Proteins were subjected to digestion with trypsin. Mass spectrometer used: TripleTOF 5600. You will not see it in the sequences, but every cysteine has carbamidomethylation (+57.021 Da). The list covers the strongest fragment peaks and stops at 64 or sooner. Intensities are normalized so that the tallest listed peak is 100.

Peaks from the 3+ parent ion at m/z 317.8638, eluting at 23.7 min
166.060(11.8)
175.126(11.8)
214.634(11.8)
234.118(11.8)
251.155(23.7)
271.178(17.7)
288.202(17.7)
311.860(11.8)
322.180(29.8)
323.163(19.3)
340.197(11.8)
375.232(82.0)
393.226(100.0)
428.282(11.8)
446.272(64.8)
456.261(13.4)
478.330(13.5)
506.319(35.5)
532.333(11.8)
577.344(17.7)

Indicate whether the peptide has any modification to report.
No reportable modification.

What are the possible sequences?
IHAALASLR
Confidence in the match: confident, 99%

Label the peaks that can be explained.
393.226 is b4 | 375.232 is y3 | 446.272 is y4 | 251.155 is b2 | 271.178 is y2-NH3 | 288.202 is y2 | 577.344 is b6 | 214.634 is y4-H2O++ | 311.860 is prec-H2O+++

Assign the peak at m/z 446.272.
m/z 446.272 represents y4, namely the last 4 residues (ASLR), charge 1+.